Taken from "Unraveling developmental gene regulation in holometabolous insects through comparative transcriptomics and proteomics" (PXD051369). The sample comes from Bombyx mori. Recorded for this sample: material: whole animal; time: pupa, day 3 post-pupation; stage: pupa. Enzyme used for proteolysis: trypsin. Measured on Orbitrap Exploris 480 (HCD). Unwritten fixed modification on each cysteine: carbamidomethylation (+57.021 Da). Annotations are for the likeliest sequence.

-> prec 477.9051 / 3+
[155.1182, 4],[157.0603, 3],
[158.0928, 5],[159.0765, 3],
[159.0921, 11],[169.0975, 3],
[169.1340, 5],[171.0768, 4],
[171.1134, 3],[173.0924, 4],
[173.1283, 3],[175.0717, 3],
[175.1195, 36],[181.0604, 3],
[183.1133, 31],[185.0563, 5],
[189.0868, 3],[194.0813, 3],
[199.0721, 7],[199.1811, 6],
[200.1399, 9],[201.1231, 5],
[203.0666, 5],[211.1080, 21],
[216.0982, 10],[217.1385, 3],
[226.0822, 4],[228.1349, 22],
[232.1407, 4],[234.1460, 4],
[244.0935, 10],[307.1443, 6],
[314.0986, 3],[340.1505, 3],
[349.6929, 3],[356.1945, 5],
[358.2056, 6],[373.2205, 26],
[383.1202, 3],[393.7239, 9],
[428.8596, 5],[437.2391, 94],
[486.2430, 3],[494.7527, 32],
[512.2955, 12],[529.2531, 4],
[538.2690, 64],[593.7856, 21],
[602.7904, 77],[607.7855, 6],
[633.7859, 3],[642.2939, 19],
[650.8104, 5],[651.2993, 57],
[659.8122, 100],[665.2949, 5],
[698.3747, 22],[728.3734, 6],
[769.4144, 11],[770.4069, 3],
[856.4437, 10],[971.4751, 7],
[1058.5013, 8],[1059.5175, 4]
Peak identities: 175.1195: y1 +R; 373.2205: y3 +PT; 358.2056: y5^2 +WR; 393.7239: y6^2 +A; 437.2391: y7^2 +S; 494.7527: y8^2 +D; 538.2690: y9^2 +S; 602.7904: y10^2 +E; 659.8122: y11^2 +N; 228.1349: b2 +LN; 158.0928: y1-NH3; 356.1945: y3-NH3; 512.2955: y4-NH3; 698.3747: y5-NH3; 349.6929: y5-NH3^2; 769.4144: y6-NH3; 856.4437: y7-NH3; 971.4751: y8-NH3; 486.2430: y8-NH3^2; 1058.5013: y9-NH3; 593.7856: y10-H2O^2; 650.8104: y11-H2O^2; 651.2993: y11-NH3^2; 211.1080: b2-NH3; 340.1505: b3-NH3; 200.1399: a2; 159.0765: internal SA; 175.0717: internal SD-CO; 185.0563: internal SD-H2O; 203.0666: internal SD; 216.0982: internal NE-CO; 226.0822: internal NE-H2O; 244.0935: internal NE; 159.0921: Imm-W
Plausible peptides:
  LNESDSAWRPTR	0.99
Precursor error: +2.3 ppm; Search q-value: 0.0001; Measured neutral mass: 1430.693 Da